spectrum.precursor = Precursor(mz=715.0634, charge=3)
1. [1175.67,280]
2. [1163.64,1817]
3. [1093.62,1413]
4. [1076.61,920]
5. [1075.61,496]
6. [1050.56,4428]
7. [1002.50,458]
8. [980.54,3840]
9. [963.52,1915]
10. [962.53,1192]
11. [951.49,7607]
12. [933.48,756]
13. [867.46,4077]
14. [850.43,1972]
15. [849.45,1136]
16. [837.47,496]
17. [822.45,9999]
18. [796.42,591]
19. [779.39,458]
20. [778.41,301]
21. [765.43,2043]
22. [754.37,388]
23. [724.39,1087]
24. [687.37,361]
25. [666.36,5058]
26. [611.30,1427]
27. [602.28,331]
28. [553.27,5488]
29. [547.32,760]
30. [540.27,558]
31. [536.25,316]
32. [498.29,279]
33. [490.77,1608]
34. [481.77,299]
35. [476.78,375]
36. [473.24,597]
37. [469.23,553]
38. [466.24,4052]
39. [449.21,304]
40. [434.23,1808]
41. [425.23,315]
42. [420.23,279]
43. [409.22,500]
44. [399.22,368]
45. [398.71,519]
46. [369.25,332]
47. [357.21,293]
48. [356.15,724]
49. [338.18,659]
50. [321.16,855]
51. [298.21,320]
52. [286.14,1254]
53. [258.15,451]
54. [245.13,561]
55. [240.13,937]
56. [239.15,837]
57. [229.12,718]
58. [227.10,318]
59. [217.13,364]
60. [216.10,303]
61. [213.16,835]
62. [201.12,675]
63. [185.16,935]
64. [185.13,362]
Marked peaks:
m/z 338.18: y2 +YR
m/z 409.22: y3 +A
m/z 466.24: y4 +G
m/z 553.27: y5 +S
m/z 666.36: y6 +L
m/z 765.43: y7 +V
m/z 822.45: y8 +G
m/z 951.49: y9 +E
m/z 1050.56: y10 +V
m/z 1163.64: y11 +L
m/z 796.42: b7
m/z 398.71: b7^2
m/z 867.46: b8 +A
m/z 434.23: b8^2
m/z 980.54: b9 +I
m/z 490.77: b9^2
m/z 1093.62: b10 +L
m/z 547.32: b10^2
m/z 321.16: y2-NH3
m/z 449.21: y4-NH3
m/z 536.25: y5-NH3
m/z 933.48: y9-H2O
m/z 239.15: b2-H2O
m/z 240.13: b2-NH3
m/z 778.41: b7-H2O
m/z 779.39: b7-NH3
m/z 849.45: b8-H2O
m/z 850.43: b8-NH3
m/z 425.23: b8-H2O^2
m/z 962.53: b9-H2O
m/z 963.52: b9-NH3
m/z 481.77: b9-H2O^2
m/z 1075.61: b10-H2O
m/z 1076.61: b10-NH3
m/z 1175.67: b11-NH3
m/z 185.13: internal LA
m/z 185.16: internal LV-CO
m/z 201.12: internal LS
m/z 213.16: internal LV
m/z 216.10: internal SGA
m/z 227.10: internal PE
m/z 229.12: internal VE
m/z 258.15: internal LSG
m/z 286.14: internal VEG
m/z 298.21: internal AIL
m/z 356.15: internal PEE
m/z 357.21: internal GVLS
m/z 369.25: internal LAAI
m/z 399.22: internal LVEG
m/z 469.23: internal PEEL
m/z 540.27: internal PEELA
m/z 611.30: internal PEELAA
Candidate sequences:
* QKPEELAAILVEGVLSGAYR (99%)
Mods: none
Molecular formula: C96H159N25O30
Mass error: -0.0 ppm
Cleavages seen: 12 of 19
From protein: Probable cytosol aminopeptidase (pepA, Q8KD74)
Taxon: Chlorobaculum tepidum
Measured neutral mass: 2142.168 Da

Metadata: Taxonomy: Chlorobaculum tepidum TLS. Sample details: material: whole cell lysate; time: 40 hours post incubation. Proteins were cut into peptides with trypsin. MS/MS fragmentation: HCD.